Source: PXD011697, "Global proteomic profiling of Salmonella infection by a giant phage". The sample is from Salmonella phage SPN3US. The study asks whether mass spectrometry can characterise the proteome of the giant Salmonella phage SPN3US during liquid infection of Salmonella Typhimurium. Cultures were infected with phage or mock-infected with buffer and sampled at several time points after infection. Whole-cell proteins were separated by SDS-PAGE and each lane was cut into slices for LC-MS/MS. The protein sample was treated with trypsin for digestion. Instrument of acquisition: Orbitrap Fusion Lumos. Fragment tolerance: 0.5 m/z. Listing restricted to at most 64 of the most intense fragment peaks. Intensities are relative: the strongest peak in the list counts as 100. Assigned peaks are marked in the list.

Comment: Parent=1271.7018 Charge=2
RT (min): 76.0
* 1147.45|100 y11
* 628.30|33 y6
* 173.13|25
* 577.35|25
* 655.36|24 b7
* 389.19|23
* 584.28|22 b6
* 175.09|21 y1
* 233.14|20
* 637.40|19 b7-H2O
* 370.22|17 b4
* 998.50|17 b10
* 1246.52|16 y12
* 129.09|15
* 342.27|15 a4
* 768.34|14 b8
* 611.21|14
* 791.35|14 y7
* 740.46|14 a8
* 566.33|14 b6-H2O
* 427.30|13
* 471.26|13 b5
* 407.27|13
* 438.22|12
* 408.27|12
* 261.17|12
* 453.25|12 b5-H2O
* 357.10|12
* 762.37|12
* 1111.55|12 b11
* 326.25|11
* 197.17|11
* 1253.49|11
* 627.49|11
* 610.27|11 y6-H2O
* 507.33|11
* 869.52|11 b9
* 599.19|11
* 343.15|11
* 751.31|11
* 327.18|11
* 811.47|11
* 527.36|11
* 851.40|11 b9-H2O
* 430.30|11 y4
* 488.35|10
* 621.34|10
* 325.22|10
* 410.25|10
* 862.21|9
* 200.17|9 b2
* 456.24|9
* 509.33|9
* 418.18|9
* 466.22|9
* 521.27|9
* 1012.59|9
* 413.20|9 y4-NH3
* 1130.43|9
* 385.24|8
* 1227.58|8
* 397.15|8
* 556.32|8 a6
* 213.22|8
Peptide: KAGITLALTELNAVPTSAYPTPASR [very high, 99%]
Modifications: none | Molecular formula: C113H188N30O36 | Monoisotopic mass: 2541.3803 Da | Explained intensity: 48% | Bond coverage: 15 of 24 | Neutral mass: 2541.389 Da | Order taken from the database: K1-A2, G3-I4, N12-A13, P15-A18, P20-T21, P22-S24